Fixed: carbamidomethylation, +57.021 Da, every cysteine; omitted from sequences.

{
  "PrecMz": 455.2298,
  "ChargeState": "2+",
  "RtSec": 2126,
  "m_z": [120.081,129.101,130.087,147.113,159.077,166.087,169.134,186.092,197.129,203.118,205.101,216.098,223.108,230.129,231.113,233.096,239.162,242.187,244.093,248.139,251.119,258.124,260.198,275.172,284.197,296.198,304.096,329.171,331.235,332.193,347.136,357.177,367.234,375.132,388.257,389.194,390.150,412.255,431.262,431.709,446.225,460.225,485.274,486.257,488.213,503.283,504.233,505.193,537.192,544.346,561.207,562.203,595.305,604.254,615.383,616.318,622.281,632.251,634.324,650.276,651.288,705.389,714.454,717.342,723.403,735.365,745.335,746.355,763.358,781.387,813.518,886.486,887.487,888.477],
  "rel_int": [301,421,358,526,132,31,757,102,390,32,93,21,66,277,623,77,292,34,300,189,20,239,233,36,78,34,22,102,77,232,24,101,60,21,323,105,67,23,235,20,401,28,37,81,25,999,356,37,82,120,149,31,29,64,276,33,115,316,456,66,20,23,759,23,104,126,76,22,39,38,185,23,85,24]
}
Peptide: QFMN[+0.9840]GALK (near certain)
Mods: deamidation on N4 | Elemental formula: C40H64N10O12S | Explained intensity: 46% | Bond coverage: 7 of 7 | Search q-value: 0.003
Explained peaks: 147.113: y1+; 260.198: y2+; 331.235: y3+; 388.257: y4+; 503.283: y5+; 634.324: y6+; 781.387: y7+; 129.101: y1-H2O+; 130.087: y1-NH3+; 242.187: y2-H2O+; 486.257: y5-NH3+; 258.124: b2-H2O+; 390.150: b3-NH3+; 562.203: b5-NH3+; 632.251: b6-H2O+; 745.335: b7-H2O+; 248.139: a2+; 446.225: precursor-H2O++; 244.093: int N[+0.9840]GA; 304.096: int MN[+0.9840]G; 357.177: int N[+0.9840]GAL; 375.132: int MN[+0.9840]GA; 120.081: F immonium

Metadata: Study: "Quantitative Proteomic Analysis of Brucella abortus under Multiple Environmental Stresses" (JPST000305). Taxonomy: Brucella abortus. Conditions of this sample: strain: 104-M; material: cells. Cleavage enzyme: trypsin. The instrument was Q Exactive.